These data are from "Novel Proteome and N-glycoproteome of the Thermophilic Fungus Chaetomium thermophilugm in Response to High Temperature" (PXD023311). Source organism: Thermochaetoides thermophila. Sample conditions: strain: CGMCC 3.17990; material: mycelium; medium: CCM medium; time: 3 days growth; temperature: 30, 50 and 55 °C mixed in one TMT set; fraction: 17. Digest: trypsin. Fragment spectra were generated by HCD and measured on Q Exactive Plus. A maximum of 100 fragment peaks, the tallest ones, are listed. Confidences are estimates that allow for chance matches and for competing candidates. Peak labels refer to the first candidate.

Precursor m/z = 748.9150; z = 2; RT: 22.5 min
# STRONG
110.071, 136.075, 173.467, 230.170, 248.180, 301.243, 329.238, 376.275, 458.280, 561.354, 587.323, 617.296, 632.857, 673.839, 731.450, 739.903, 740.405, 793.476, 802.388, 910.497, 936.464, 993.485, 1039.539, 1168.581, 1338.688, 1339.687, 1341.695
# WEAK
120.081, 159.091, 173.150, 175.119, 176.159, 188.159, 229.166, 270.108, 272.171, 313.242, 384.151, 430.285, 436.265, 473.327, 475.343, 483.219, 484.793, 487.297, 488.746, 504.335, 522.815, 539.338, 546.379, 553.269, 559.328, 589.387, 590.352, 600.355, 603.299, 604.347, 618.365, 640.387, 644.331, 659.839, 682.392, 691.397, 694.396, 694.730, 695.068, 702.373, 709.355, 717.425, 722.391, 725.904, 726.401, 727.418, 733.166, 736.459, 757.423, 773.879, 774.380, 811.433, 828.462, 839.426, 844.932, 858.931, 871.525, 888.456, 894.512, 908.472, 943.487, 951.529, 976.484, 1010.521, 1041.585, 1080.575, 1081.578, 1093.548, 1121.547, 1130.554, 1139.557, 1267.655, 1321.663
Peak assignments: 376.275 is y1 +K(tmt); 504.335 is y2 +Q; 561.354 is y3 +G; 910.497 is y5 +YW; 1039.539 is y6 +E; 1168.581 is y7 +E; 329.238 is b1 +(tmt)-V; 458.280 is b2 +E; 587.323 is b3 +E; 936.464 is b5 +YW; 993.485 is b6 +G; 1121.547 is b7 +Q; 301.243 is a1; 430.285 is a2; 559.328 is a3; 908.472 is a5; 1093.548 is a7; 739.903 is precursor-H2O++; 136.075 is imm. Y; 159.091 is imm. W; 230.170 is intact tag; 740.405 is precursor-H2O++ iso1
Best hit: (tmt)-VEEYWGQK(tmt)
Match probability: 90%
Molecular formula: C64[13C]8H107N13[15N]2O19
Calculated monoisotopic mass: 1495.8077 Da
Error: +5.2 ppm
Precursor neutral mass: 1495.815 Da